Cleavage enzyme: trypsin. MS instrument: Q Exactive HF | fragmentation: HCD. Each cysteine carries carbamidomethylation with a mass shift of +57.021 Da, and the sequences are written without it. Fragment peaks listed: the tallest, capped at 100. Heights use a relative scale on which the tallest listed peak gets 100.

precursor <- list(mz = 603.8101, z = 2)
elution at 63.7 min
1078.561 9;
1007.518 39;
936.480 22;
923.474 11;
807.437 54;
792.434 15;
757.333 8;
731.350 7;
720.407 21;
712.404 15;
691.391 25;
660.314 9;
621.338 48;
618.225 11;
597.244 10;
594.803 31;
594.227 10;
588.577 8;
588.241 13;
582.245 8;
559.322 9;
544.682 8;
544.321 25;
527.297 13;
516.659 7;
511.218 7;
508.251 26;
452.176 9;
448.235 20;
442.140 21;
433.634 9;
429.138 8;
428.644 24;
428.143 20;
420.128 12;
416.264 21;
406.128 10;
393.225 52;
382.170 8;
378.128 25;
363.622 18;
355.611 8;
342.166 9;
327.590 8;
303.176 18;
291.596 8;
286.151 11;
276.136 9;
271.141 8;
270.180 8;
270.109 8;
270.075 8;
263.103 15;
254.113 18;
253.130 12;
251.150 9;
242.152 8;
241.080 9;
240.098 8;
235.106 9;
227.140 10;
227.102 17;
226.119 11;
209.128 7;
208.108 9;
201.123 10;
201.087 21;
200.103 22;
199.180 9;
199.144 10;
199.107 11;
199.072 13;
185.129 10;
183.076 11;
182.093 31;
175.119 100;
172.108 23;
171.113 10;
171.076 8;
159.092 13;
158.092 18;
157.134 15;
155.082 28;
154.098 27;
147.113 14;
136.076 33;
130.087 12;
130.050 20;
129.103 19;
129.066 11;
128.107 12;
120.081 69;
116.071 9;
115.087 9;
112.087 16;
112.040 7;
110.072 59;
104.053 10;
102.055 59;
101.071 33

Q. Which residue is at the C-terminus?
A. It is arginine (R).

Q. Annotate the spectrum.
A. 175.119: y1, 120.081: imm F, 102.055: imm E, 807.437: y7, 393.225: y3, 621.338: y5, 1007.518: y9, 101.071: a1, 594.803: p-18^2+, 182.093: b2-18, 508.251: y4, 172.108: a2, 936.480: y8, 200.103: b2, 720.407: y6, 254.113: b3-17, 158.092: y1-17, 112.087: imm R-17, 253.130: b3-18, 183.076: b2-17, 1078.561: y10, 382.170: b4-18, 271.141: b3

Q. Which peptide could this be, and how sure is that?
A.
1. QAAESVIDAFR (99%)

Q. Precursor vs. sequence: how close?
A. The error is +1.3 ppm, given a calculated m/z of 603.8093.

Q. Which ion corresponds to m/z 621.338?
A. Ion y5 is the peak at m/z 621.338: the last 5 residues (IDAFR), charge 1+.